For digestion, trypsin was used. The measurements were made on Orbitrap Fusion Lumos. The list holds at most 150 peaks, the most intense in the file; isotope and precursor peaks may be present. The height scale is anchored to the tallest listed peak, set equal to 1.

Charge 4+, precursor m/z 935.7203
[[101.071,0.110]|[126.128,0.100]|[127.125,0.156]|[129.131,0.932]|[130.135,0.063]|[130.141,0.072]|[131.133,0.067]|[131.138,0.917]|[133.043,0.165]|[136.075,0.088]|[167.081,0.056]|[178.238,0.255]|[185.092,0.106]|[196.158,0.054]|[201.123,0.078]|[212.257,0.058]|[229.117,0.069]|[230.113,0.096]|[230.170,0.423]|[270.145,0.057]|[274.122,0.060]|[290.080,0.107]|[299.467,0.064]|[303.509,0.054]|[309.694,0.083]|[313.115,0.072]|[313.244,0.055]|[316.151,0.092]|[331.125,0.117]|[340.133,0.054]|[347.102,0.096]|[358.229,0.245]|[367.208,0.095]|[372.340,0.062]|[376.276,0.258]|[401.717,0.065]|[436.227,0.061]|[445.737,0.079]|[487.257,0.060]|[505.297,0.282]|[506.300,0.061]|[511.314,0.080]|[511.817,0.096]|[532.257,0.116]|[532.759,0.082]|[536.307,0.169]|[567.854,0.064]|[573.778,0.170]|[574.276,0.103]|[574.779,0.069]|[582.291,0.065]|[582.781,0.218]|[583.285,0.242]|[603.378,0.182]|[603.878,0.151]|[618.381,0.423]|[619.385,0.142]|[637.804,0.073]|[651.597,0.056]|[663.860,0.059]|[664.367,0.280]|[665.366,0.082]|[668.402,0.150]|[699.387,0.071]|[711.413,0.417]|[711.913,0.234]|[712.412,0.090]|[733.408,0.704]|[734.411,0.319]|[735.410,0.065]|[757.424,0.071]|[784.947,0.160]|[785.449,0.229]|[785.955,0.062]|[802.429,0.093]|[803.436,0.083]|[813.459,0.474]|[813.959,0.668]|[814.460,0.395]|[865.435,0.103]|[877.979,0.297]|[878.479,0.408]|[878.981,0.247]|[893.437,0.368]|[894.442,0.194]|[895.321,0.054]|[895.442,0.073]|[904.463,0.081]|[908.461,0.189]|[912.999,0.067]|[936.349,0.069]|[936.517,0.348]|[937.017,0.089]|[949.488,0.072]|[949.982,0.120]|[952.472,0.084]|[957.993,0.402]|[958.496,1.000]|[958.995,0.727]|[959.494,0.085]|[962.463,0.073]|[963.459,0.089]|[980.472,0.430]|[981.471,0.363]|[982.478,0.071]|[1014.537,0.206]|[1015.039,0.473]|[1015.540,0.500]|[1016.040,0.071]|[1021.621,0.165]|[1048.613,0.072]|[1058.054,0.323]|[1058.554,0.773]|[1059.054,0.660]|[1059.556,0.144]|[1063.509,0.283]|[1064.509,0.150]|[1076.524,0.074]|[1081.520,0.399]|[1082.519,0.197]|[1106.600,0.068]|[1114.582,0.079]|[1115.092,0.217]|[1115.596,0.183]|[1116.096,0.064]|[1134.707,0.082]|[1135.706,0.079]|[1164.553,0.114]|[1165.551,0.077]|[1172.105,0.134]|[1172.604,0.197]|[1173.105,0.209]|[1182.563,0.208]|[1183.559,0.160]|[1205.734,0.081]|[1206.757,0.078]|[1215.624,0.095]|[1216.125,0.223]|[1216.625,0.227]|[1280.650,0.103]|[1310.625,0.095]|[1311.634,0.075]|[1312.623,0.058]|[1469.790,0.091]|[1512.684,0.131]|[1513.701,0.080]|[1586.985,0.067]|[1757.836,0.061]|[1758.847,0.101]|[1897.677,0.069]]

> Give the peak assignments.
  376.276 y1
  536.307 y2
  664.367 y3
  1021.621 y4
  511.314 y4++
  1134.707 y5
  567.854 y5++
  1205.734 y6
  603.378 y6++
  711.413 y8++
  784.947 y9++
  813.459 y10++
  877.979 y11++
  957.993 y12++
  1014.537 y13++
  1058.054 y14++
  1172.105 y16++
  1215.624 y17++
  358.229 b1
  505.297 b2
  618.381 b3
  733.408 b4
  893.437 b5
  980.472 b6
  1081.520 b7
  1182.563 b8
  1310.625 b9
  1512.684 b11
  949.488 y12-NH3++
  962.463 b6-H2O
  1063.509 b7-H2O
  1164.553 b8-H2O
  952.472 a6
  201.123 internal LS
  229.117 internal LD
  230.113 internal TQ
  274.122 internal LC[Carbamidomethyl]
  290.080 internal C[Carbamidomethyl]E
  313.115 internal QSD-H2O
  316.151 internal SDL
  331.125 internal QSD
  347.102 internal C[Carbamidomethyl]EG
  101.071 imm Q
  133.043 imm C(cam)
  230.170 whole tag
  126.128 reporter
  127.125 reporter
  129.131 reporter
  130.135 reporter
  130.141 reporter
  131.133 reporter
  131.138 reporter
  506.300 b2 13C
  511.817 y4++ 13C
  603.878 y6++ 13C
  619.385 b3 13C
  665.366 y3 13C
  711.913 y8++ 13C
  712.412 y8++ 13C2
  734.411 b4 13C
  735.410 b4 13C2
  785.449 y9++ 13C
  785.955 y9++ 13C2
  813.959 y10++ 13C
  814.460 y10++ 13C2
  878.479 y11++ 13C
  878.981 y11++ 13C2
  894.442 b5 13C
  895.442 b5 13C2
  949.982 y12-NH3++ 13C
  963.459 b6-H2O 13C
  981.471 b6 13C
  982.478 b6 13C2
  1015.039 y13++ 13C
  1015.540 y13++ 13C2
  1016.040 y13++ 13C3
  1058.554 y14++ 13C
  1059.054 y14++ 13C2
  1059.556 y14++ 13C3
  1064.509 b7-H2O 13C
  1082.519 b7 13C
  1135.706 y5 13C
  1165.551 b8-H2O 13C
  1172.604 y16++ 13C
  1173.105 y16++ 13C2
  1183.559 b8 13C
  1216.125 y17++ 13C
  1216.625 y17++ 13C2
  1311.634 b9 13C

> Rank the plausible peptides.
[TMT6plex]-QFLDC[Carbamidomethyl]STTQSDLSLC[Carbamidomethyl]EGFSEALK[TMT6plex]QC[Carbamidomethyl]K[TMT6plex]
Estimated probability: 99%
Alternative assignments: none

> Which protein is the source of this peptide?
Coiled-coil-helix-coiled-coil-helix domain containing 10 (CHCHD10, A0ABI8AFX8), residues 108 to 133.

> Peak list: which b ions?
b1, b2, b3, b4, b5, b6, b7, b8, b9 and b11.

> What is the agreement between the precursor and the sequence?
Error +0.2 ppm vs. calculated m/z 935.7201.

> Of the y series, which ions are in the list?
y1, y2, y3, y4, y5, y6, y8, y9, y10, y11, y12, y13, y14, y16 and y17.